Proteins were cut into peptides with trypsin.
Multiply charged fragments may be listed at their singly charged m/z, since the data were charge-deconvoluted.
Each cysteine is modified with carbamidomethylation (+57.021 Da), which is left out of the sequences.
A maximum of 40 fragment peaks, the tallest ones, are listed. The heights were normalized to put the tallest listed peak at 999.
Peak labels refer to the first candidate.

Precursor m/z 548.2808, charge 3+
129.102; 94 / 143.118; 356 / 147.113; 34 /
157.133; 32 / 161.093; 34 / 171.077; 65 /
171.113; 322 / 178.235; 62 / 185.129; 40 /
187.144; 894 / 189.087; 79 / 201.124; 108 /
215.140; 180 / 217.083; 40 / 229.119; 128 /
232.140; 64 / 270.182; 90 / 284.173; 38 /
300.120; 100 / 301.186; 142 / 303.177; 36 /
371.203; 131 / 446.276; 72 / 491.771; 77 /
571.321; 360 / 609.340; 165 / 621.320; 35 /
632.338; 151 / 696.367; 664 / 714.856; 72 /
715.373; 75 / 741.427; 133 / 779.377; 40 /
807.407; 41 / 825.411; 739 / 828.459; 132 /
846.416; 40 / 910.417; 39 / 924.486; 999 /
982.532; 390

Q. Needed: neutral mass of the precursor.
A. A neutral mass of 1641.821 Da follows from (m/z − 1.00728) × 3.

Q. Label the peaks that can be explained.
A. y1 147.113 | y2 284.173 | y3 371.203 | y5 571.321 | y7 741.427 | y8 828.459 | y10 982.532 | y10 2+ 491.771 | y14 2+ 714.856 | b2 215.140 | y1-H2O 129.102 | a2 187.144

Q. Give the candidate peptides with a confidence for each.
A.
1. TITSEEGPSGISLSHK (0.99)